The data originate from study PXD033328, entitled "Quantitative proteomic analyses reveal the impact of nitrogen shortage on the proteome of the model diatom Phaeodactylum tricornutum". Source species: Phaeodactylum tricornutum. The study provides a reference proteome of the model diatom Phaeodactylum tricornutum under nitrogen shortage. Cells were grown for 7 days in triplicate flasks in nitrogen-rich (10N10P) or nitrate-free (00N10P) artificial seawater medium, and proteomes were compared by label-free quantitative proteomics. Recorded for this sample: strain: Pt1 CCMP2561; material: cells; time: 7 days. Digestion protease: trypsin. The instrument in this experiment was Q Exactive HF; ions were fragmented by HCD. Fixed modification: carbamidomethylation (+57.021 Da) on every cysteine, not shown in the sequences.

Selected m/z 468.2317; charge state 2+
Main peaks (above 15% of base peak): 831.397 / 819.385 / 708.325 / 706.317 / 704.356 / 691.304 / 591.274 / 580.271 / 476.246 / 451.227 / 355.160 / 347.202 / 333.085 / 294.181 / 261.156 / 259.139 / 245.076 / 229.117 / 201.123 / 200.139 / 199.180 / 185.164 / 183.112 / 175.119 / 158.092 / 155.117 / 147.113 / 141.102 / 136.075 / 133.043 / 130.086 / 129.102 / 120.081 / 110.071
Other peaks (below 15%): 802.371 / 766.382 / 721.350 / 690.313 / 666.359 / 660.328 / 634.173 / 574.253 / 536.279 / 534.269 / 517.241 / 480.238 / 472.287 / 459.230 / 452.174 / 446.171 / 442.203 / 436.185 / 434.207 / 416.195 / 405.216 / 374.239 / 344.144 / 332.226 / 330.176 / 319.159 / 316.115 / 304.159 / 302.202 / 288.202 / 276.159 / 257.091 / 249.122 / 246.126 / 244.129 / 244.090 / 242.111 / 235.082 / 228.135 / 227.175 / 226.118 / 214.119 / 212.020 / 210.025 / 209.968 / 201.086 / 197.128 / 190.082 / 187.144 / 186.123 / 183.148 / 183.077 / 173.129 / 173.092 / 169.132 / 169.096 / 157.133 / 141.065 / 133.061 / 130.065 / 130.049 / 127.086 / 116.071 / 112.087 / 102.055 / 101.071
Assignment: NLQEFER (0.98)
Modified residues: none | Theoretical neutral mass: 934.4508 Da | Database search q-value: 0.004 | Protein: PCI domain-containing protein (PTTT1_LOCUS39520, A0A8J9TBQ1) | Protein positions: 33-39 | Species: Phaeodactylum tricornutum | Order taken from the database: N1-L2
Ion assignments: 101.071: Q immonium, 102.055: E immonium, 112.087: R-NH3 immonium, 120.081: F immonium, 158.092: y1-NH3+, 175.119: y1+, 200.139: a2+, 228.135: b2+, 304.159: y2+, 434.207: y3-NH3+, 451.227: y3+, 459.230: precursor-H2O++, 580.271: y4+, 690.313: y5-H2O+, 691.304: y5-NH3+, 708.325: y5+